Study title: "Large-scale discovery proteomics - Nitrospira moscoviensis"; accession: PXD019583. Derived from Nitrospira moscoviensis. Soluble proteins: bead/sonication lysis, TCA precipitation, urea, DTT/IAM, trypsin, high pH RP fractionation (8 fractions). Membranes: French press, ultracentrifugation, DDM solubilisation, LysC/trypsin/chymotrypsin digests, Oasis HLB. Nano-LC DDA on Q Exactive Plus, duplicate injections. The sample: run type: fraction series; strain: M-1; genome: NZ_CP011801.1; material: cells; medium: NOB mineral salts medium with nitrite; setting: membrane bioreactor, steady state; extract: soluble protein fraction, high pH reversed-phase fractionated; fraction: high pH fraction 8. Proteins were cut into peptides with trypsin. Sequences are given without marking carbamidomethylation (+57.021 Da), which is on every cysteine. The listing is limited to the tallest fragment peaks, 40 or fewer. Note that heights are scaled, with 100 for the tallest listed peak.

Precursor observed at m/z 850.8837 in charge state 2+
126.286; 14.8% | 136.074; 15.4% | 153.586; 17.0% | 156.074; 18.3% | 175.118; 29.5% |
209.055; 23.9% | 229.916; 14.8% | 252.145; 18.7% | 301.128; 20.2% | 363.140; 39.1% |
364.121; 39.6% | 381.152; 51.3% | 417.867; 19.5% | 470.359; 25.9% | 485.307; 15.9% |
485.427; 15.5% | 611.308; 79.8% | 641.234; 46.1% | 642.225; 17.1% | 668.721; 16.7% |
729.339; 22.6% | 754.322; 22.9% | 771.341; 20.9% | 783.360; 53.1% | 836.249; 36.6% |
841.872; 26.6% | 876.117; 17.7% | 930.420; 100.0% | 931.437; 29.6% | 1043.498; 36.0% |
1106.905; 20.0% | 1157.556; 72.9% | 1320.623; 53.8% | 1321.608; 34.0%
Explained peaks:
175.118 y1+
611.308 y5+
783.360 y7+
930.420 y8+
1043.498 y9+
1157.556 y10+
1320.623 y11+
729.339 y12++
381.152 b3+
771.341 b6+
363.140 b3-H2O+
364.121 b3-NH3+
641.234 b5-NH3+
754.322 b6-NH3+
841.872 precursor-H2O++
301.128 internal HY
136.074 Y immonium
ID: QDHYNIFGDATTYR
Certainty: 99%
Bond coverage: 8 of 13 | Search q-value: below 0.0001 | Protein: Putative Vitamin B12 transporter BtuB (NITMOv2_1830, A0A0K2GBC1) | Neutral mass: 1699.753 Da | Order not fixed by the main ion series: Q1-D2, G8-D9, A10-Y13